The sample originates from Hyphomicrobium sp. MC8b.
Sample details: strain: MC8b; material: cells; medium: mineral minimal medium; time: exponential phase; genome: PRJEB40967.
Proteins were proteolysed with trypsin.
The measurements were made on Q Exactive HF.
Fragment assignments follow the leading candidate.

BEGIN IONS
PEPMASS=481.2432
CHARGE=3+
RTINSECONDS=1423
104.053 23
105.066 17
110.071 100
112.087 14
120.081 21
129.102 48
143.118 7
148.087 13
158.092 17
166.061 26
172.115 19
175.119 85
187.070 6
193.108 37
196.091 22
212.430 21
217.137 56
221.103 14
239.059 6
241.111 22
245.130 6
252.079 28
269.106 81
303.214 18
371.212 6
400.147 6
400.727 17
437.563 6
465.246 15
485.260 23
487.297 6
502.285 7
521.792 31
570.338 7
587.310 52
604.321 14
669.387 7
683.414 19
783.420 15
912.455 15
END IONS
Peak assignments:
y1	175.12
y4	502.29
y7^2	400.73
y8^2	465.25
y9^2	521.79
y10^2	587.31
y11^3	437.56
b2	269.11
b3	400.15
y1-NH3	158.09
y3-NH3	371.21
y4-NH3	485.26
y7-NH3	783.42
y8-NH3	912.46
a2	241.11
int MI-CO	217.14
int MI	245.13
immonium M	104.05
immonium H	110.07
immonium R-NH3	112.09
Suggested sequence: MHMIENAINGRR - confident
Elemental formula: C58H100N22O17S2
Monoisotopic mass: 1440.7078 Da
Explained intensity: 63%
Cleavages seen: 7 of 11
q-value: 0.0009
Protein match: methylmalonate-semialdehyde dehydrogenase (CoA acylating) (SAMN04488557_1916, A0A1I7NF76)
Precursor neutral mass: 1440.708 Da